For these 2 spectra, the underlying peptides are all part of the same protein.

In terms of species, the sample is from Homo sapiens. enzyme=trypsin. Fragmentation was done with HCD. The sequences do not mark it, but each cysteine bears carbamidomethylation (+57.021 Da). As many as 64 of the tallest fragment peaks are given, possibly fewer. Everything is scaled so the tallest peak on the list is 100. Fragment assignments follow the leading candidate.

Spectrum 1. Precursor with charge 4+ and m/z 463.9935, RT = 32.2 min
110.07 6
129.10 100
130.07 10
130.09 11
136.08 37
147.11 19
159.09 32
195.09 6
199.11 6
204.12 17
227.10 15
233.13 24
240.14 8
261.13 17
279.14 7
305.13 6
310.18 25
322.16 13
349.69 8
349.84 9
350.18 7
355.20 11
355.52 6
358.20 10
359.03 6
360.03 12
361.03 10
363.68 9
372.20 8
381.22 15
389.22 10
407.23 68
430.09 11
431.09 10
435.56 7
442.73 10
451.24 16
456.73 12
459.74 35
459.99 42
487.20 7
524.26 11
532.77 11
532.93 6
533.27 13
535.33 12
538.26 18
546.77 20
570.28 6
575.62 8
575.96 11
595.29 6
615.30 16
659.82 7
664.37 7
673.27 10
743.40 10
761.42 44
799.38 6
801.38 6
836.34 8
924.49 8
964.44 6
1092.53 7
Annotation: 110.07 = imm H; 129.10 = b2++; 130.09 = y1-NH3; 136.08 = imm Y; 147.11 = y1; 159.09 = imm W; 195.09 = internal GH; 199.11 = internal PE-CO; 204.12 = y3++; 227.10 = internal PE; 233.13 = internal YP-CO; 261.13 = internal YP; 310.18 = y2; 355.20 = internal PEK; 363.68 = b6-NH3++; 381.22 = y6++; 389.22 = y3-H2O; 407.23 = y3; 435.56 = y10+++; 456.73 = b7-NH3++; 459.74 = parent-NH3++++; 459.99 = parent-NH3++++ isotope; 487.20 = internal YEGH; 532.93 = y12+++; 535.33 = y4; 538.26 = b8-NH3++; 546.77 = b8++; 575.62 = y13+++; 575.96 = y13+++ isotope; 595.29 = b9++; 659.82 = b10++; 664.37 = y5; 761.42 = y6; 924.49 = y7; 1092.53 = b8
Suggested sequence: KKYEGHWYPEKPYK, probability 99%

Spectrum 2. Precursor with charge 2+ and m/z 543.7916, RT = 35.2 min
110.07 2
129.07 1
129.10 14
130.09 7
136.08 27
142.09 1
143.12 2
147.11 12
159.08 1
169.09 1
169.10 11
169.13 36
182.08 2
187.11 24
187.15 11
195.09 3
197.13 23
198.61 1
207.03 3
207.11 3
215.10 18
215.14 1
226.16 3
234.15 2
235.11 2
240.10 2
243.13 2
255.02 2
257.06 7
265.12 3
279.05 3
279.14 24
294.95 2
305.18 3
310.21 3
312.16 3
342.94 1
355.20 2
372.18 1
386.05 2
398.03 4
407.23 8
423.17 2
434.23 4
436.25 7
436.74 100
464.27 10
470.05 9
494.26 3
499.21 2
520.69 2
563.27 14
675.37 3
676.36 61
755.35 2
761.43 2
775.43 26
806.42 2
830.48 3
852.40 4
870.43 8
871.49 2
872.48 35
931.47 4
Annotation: 129.10 = y1-H2O; 130.09 = y1-NH3; 147.11 = y1; 159.08 = internal AS; 169.13 = internal PV-CO; 187.11 = a2; 197.13 = internal PV; 215.10 = b2; 215.14 = internal IE-CO; 234.15 = y2; 243.13 = internal IE; 305.18 = y3; 310.21 = internal PVI; 312.16 = b3; 372.18 = internal IEQ[Deamidated]; 434.23 = y4; 436.74 = y8++; 494.26 = y9++; 563.27 = y5; 676.36 = y6; 775.43 = y7; 872.48 = y8
Suggested sequence: VDPVIEQ[Deamidated]ASK, probability 99%

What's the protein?
Protein Tob1 (TOB1, P50616).

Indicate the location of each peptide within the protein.
KKYEGHWYPEKPYK (38-51), VDPVIEQASK (64-73).

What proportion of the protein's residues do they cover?
Coverage 7% (24/345 residues).